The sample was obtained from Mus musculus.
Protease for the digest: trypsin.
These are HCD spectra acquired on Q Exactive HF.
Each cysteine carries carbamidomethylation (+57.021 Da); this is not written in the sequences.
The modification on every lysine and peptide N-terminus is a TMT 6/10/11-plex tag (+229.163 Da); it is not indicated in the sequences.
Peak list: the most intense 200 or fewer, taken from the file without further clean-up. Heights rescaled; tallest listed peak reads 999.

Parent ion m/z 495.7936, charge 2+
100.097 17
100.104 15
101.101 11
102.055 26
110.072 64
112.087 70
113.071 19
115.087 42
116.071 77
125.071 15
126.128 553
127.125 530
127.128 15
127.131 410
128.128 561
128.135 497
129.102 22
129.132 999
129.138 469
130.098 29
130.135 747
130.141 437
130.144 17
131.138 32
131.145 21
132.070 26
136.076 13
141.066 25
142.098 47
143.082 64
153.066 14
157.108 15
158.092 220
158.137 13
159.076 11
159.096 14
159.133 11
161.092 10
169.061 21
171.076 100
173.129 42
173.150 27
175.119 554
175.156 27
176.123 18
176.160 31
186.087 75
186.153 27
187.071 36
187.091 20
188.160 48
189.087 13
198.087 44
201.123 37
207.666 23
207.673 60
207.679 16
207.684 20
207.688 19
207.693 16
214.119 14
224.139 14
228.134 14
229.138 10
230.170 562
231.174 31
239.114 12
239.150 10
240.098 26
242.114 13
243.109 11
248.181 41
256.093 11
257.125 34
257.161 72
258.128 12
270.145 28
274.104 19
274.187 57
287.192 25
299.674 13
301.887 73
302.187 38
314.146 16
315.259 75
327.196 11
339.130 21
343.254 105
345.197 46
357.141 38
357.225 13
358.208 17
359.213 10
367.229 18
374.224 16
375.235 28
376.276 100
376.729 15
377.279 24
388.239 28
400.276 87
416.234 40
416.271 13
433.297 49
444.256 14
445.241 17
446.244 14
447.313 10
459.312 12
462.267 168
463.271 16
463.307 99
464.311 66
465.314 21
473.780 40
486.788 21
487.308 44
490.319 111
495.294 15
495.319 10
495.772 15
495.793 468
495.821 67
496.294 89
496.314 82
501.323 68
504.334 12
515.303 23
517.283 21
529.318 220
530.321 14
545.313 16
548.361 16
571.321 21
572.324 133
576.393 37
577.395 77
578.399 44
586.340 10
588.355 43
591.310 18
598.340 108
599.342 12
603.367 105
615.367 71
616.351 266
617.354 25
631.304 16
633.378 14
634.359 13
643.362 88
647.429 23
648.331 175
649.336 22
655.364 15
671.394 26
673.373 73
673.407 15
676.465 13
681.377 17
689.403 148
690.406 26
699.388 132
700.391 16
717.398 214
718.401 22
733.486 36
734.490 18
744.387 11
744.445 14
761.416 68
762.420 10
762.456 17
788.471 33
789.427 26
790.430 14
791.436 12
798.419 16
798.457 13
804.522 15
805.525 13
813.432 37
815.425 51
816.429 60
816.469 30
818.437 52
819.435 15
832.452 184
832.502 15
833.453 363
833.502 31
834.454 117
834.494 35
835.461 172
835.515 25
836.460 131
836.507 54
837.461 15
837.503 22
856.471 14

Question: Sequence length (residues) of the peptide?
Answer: Residue count: 7.

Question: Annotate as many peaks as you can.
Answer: 175.119 [y1 +R], 274.187 [y2 +V], 375.235 [y3 +T], 462.267 [y4 +S], 591.310 [y5 +E], 648.331 [y6 +G], 343.254 [b1 +L], 400.276 [b2 +G], 529.318 [b3 +E], 616.351 [b4 +S], 717.398 [b5 +T], 816.469 [b6 +V], 157.108 [y1-18], 158.092 [y1-17], 257.161 [y2-17], 357.225 [y3-18], 358.208 [y3-17], 444.256 [y4-18], 445.241 [y4-17], 631.304 [y6-17], 598.340 [b4-18], 699.388 [b5-18], 798.457 [b6-18], 315.259 [a1], 501.323 [a3], 588.355 [a4], 689.403 [a5], 788.471 [a6], 486.788 [p-18(2+)], 495.793 [p(2+)], 256.093 [internal-GES-18], 274.104 [internal-GES], 102.055 [immonium E], 112.087 [immonium R-17], 230.170 [cleaved tag], 126.128 [tag reporter], 127.125 [tag reporter], 127.128 [tag reporter], 127.131 [tag reporter], 128.128 [tag reporter], 128.135 [tag reporter], 129.132 [tag reporter], 129.138 [tag reporter], 130.135 [tag reporter], 130.141 [tag reporter], 130.144 [tag reporter], 131.138 [tag reporter], 131.145 [tag reporter], 159.096 [y1-17 13C], 176.123 [y1 13C], 231.174 [cleaved tag 13C], 463.271 [y4 13C], 496.294 [p(2+) 13C], 530.321 [b3 13C], 599.342 [b4-18 13C], 617.354 [b4 13C], 649.336 [y6 13C], 690.406 [a5 13C], 700.391 [b5-18 13C], 718.401 [b5 13C]

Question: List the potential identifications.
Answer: {"LGESTVR": "99%"}